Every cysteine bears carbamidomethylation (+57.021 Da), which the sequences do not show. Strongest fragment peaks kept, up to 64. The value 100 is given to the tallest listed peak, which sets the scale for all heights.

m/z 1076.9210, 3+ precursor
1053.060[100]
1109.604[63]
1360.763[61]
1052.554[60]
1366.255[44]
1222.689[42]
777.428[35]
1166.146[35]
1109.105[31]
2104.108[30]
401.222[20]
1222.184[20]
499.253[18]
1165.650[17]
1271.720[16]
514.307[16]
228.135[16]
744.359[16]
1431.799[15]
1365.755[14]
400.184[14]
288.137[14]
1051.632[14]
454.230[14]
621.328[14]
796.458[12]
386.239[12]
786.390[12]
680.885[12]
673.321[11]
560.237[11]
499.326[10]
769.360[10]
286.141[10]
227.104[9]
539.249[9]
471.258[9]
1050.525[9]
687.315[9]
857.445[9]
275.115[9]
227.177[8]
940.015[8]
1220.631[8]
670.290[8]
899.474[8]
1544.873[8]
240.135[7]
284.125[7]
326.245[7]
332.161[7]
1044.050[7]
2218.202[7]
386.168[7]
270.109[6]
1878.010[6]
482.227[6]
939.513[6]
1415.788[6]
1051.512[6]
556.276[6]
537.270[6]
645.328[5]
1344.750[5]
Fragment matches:
- 386.239: y3
- 499.326: y4
- 796.458: y7
- 1051.632: y9
- 1360.763: y12
- 680.885: y12++
- 1431.799: y13
- 1544.873: y14
- 1878.010: y17
- 939.513: y17++
- 2104.108: y19
- 1052.554: y19++
- 1109.105: y20++
- 1165.650: y21++
- 1222.184: y22++
- 1271.720: y23++
- 1365.755: y25++
- 286.141: b3
- 400.184: b4
- 499.253: b5
- 556.276: b6
- 687.315: b7
- 786.390: b8
- 899.474: b9
- 1222.689: b12
- 240.135: y2-H2O
- 1044.050: y19-NH3++
- 482.227: b5-NH3
- 539.249: b6-NH3
- 670.290: b7-NH3
- 769.360: b8-NH3
- 471.258: a5
- 227.104: internal PE
- 227.177: internal LI
- 228.135: internal LN
- 284.125: internal PEG
- 288.137: internal VGM
- 326.245: internal VLI
- 401.222: internal GMVL
- 560.237: internal PEGFE
- 673.321: internal PEGFEL
- 940.015: y17++ iso1
- 1053.060: y19++ iso1
- 1109.604: y20++ iso1
- 1166.146: y21++ iso1
- 1366.255: y25++ iso1
Sequences that fit:
1) GDLNVGMVLILPEGFELAPPDRVPAEIKE[Dehydrated]K | 90%
Molecular formula: C147H238N36O43S
Calculated mass: 3227.7264 Da
Matched intensity: 83%
Bonds covered: 18 of 29
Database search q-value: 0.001
Protein match: Cytochrome f (petA, P23577)
Protein positions: 98-127
Order not shown by the fragments: G1-L3, G14-E16, P19-D21, R22-V23, P24-E26, K28-K30

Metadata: Sample: Chlamydomonas reinhardtii. Enzyme used for proteolysis: trypsin. Spectra from Orbitrap Exploris 480.